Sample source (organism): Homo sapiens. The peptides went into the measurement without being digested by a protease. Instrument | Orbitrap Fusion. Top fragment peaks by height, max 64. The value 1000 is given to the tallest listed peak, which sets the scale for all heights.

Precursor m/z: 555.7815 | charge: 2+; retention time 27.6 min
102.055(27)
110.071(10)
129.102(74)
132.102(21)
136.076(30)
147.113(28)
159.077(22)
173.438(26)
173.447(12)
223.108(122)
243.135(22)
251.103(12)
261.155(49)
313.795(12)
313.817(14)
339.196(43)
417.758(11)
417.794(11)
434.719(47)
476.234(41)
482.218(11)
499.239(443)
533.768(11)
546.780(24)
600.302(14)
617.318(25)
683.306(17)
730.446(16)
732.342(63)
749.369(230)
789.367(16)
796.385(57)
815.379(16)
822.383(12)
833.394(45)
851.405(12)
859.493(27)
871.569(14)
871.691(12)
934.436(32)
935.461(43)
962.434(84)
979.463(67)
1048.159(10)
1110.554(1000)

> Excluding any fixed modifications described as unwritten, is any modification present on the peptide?
No, none.

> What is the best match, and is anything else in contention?
SARYRDTEL
Estimated confidence: almost certain
Alternatives: -

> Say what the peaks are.
1110.554: prec; 749.369: b_6; 962.434: b_8-NH3; 979.463: b_8; 732.342: b_6-NH3; 796.385: y_6; 833.394: b_7-NH3; 935.461: y_7-NH3; 136.076: imm Y; 102.055: imm E; 617.318: b_5-NH3; 546.780: prec-H2O++; 159.077: b_2; 243.135: y_2-H2O; 132.102: y_1

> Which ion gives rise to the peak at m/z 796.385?
The peak at m/z 796.385 belongs to y_6, i.e. the last 6 residues (YRDTEL), charge 1+.